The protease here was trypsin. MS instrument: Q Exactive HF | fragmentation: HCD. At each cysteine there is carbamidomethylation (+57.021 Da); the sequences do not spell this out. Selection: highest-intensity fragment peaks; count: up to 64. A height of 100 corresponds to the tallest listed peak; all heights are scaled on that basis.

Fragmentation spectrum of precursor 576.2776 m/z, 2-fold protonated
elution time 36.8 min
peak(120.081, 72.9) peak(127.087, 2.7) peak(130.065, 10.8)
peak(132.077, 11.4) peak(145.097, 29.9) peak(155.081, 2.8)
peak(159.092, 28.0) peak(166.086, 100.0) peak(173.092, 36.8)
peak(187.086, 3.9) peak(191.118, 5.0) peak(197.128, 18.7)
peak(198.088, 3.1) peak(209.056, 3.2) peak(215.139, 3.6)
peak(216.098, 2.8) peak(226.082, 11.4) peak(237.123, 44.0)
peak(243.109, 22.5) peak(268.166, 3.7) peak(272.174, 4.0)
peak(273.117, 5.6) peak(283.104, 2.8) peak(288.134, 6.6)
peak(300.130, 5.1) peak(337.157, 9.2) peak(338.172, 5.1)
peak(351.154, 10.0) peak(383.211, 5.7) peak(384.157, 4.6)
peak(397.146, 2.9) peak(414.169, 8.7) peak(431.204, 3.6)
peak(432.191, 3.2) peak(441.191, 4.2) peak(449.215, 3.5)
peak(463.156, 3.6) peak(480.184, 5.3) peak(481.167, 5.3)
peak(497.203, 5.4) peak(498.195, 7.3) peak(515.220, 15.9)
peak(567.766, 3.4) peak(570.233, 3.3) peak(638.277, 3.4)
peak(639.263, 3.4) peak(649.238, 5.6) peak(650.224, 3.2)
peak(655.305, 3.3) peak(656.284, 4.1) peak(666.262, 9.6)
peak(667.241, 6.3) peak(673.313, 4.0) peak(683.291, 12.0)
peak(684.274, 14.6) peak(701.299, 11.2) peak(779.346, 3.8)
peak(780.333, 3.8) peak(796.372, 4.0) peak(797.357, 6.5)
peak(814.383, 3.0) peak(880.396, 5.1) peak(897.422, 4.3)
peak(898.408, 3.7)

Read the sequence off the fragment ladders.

The 2+ precursor ion, m/z 576.2776, has neutral mass 1150.541 Da.

y ladder, starting at 19.018 for water plus a proton, read from the C-terminus:
y1 166.086: +147.068 = F
y2 237.123: +71.037 = A
y3 338.172: +101.049 = T
MH+ - last y ion: 813.38 = residues not identified by this step

From a start of one proton (1.007), the b ions read from the N-terminal end:
b2 243.109: +242.102 = a mass that would fit N + Q
b3 300.130: +57.021 = G
b4 414.169: +114.039 = N
b5 515.220: +101.051 = T
b6 701.299: +186.079 = W
b7 814.383: +113.084 = L/I
Last b ion to whole peptide (MH+, less water): 319.15 = a mass that would fit R + Y

Reading, N- to C-terminus: [gap 242.102]GNTWLTAF (unresolved stretches are given as masses). Any L could be I.

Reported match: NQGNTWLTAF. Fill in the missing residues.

NQ accounts for the 242.102 gap (calc. 242.102).
Total: 1150.541 Da calculated, 1150.541 Da from the precursor.

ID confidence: confident
Assigned peaks: 120.081 = immonium F; 145.097 = internal TA-CO; 155.081 = internal TA-H2O; 159.092 = immonium W; 166.086 = y1; 173.092 = internal TA; 197.128 = internal LT-H2O; 198.088 = internal NT-H2O; 215.139 = internal LT; 216.098 = internal NT; 226.082 = b2-NH3; 237.123 = y2; 243.109 = b2; 273.117 = internal GNT; 283.104 = b3-NH3; 288.134 = internal TW; 300.130 = b3; 338.172 = y3; 397.146 = b4-NH3; 414.169 = b4; 498.195 = b5-NH3; 515.220 = b5; 567.766 = prec-NH3²⁺; 683.291 = b6-H2O; 684.274 = b6-NH3; 701.299 = b6; 796.372 = b7-H2O; 797.357 = b7-NH3; 814.383 = b7; 897.422 = b8-H2O; 898.408 = b8-NH3